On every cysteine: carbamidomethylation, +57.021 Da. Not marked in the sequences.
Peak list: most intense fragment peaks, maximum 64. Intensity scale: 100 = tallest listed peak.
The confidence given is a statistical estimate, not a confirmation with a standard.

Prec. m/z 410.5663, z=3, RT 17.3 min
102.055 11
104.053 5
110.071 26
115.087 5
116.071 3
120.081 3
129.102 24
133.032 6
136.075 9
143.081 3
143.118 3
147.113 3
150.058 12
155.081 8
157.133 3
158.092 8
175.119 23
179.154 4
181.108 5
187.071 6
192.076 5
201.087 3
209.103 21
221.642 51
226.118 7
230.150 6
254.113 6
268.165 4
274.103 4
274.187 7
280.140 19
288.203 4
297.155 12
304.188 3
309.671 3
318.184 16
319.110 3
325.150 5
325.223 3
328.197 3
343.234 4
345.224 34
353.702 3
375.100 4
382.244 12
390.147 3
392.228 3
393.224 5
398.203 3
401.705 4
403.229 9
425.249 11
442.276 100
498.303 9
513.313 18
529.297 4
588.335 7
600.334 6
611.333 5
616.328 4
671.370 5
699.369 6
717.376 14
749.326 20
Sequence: TKLTSGEAPGIR (confidence 99%)
Formula: C52H92N16O18
Explained intensity: 51%
Bonds covered: 8 of 11
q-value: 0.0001
Protein: Titin (TTN, Q8WZ42)
Position in protein: 31452-31463
Organism: Homo sapiens
Observed mass: 1228.677 Da
Order not fixed by the main ion series: T1-K2, T4-G6
Interpreted peaks: y(4)+ 442.276, y(4)++ 221.642, y(3)+ 345.224, y(1)+ 175.119, y(5)+ 513.313, b(7)+ 717.376, immonium E 102.055, y(4)-NH3+ 425.249, PG internal 155.081, y(1)-NH3+ 158.092, b(6)+ 588.335, APG internal 226.118, b(2)+ 230.150, GE internal 187.071, y(2)+ 288.203, PGI internal 268.165, b(3)+ 343.234, SGE internal 274.103, b(3)-H2O+ 325.223, EA internal 201.087, y(3)-NH3+ 328.197

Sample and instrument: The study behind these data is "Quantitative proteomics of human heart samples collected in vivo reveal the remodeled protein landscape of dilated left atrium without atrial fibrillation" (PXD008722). The sample is from Homo sapiens. Recorded for this sample: material: right atrium biopsy; clinical group: mitral valve regurgitation; fraction: 3. The enzyme used for digestion was trypsin. Tandem mass spectra were obtained on Q Exactive by means of HCD fragmentation.